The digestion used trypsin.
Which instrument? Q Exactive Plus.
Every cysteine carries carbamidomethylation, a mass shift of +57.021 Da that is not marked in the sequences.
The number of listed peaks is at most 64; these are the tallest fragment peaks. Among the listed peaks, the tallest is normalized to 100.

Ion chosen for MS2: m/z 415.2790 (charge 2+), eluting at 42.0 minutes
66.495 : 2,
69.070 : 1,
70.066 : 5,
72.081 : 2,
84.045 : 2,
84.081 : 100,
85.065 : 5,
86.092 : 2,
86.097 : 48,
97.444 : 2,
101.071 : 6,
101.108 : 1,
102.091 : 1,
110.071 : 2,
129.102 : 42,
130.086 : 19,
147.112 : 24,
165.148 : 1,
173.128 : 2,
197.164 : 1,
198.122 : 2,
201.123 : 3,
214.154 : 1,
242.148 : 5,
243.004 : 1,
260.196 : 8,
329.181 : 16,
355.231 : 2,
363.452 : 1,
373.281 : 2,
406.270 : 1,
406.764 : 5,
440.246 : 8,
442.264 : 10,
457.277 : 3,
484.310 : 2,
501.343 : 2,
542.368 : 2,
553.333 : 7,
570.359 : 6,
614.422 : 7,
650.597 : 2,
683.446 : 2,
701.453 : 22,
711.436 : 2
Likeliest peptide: KSIQIIK 99%
Molecular formula: C38H72N10O10
Error: +0.2 ppm
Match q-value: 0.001
Observed mass: 828.543 Da
Order not shown by the fragments: none
Annotated peaks: 147.112 is y1 | 260.196 is y2 | 373.281 is y3 | 501.343 is y4 | 614.422 is y5 | 701.453 is y6 | 457.277 is b4 | 570.359 is b5 | 683.446 is b6 | 129.102 is y1-H2O | 130.086 is y1-NH3 | 484.310 is y4-NH3 | 198.122 is b2-H2O | 440.246 is b4-NH3 | 553.333 is b5-NH3 | 101.108 is a1 | 542.368 is a5 | 406.270 is precursor-H2O²⁺ | 406.764 is precursor-NH3²⁺ | 173.128 is int(SI-CO) | 201.123 is int(SI) | 214.154 is int(IQ-CO) | 242.148 is int(IQ) | 329.181 is int(SIQ) | 355.231 is int(IQI) | 442.264 is int(SIQI) | 84.045 is Imm-Q-NH3 | 84.081 is Imm-K-NH3 | 86.097 is Imm-L/I | 101.071 is Imm-Q